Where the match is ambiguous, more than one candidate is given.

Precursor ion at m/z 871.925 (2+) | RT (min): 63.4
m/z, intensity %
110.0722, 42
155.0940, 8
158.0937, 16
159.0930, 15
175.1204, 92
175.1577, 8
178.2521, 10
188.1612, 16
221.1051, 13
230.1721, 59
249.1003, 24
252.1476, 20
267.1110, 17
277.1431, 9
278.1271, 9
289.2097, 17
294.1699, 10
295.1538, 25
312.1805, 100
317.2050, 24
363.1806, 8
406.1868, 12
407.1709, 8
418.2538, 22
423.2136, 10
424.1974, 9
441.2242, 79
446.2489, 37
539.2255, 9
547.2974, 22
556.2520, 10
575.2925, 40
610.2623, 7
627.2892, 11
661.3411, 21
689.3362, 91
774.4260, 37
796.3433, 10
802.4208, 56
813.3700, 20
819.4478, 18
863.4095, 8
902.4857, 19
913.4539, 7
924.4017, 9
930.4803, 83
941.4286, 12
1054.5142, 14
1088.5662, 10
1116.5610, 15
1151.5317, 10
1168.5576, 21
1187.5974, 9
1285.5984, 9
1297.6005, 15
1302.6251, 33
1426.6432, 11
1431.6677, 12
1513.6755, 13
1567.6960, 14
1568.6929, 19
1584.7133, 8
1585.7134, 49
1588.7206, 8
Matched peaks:
175.1204: y1
312.1805: y2
441.2242: y3
556.2520: y4
627.2892: y5
813.3700: y6
941.4286: y7
1054.5142: y8
1168.5576: y9
1297.6005: y10
1426.6432: y11
317.2050: b1
446.2489: b2
575.2925: b3
689.3362: b4
802.4208: b5
930.4803: b6
1116.5610: b7
1187.5974: b8
1302.6251: b9
1431.6677: b10
158.0937: y1-NH3
294.1699: y2-H2O
295.1538: y2-NH3
423.2136: y3-H2O
424.1974: y3-NH3
539.2255: y4-NH3
610.2623: y5-NH3
796.3433: y6-NH3
924.4017: y7-NH3
1151.5317: y9-NH3
913.4539: b6-NH3
1285.5984: b9-NH3
289.2097: a1
418.2538: a2
547.2974: a3
661.3411: a4
774.4260: a5
902.4857: a6
1088.5662: a7
863.4095: p-NH3++
249.1003: int EH-H2O
267.1110: int EH
110.0722: imm(H)
159.0930: imm(W)
230.1721: whole tag
Peptide call: [+229.1629]-SEENLQWADEHR, secure, 99%
Modifications: a TMT 6/10/11-plex tag on the N-terminus | Molecular formula: C71[13C]4H112N21[15N]O26 | Protein: Rubrerythrin (Dhaf_4567, B8FWS0) | Position in protein: 36-47 | Order taken from the database: none

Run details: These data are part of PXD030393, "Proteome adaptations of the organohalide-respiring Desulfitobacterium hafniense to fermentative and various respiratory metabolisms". The biological source of the sample is Desulfitobacterium hafniense DCB-2. Sample conditions: strain: DCB-2; material: cells; extract: OFF-Gel peptide fraction; fraction: 01. Protein cleavage by trypsin. MS instrument: Orbitrap Fusion Lumos | fragmentation: HCD.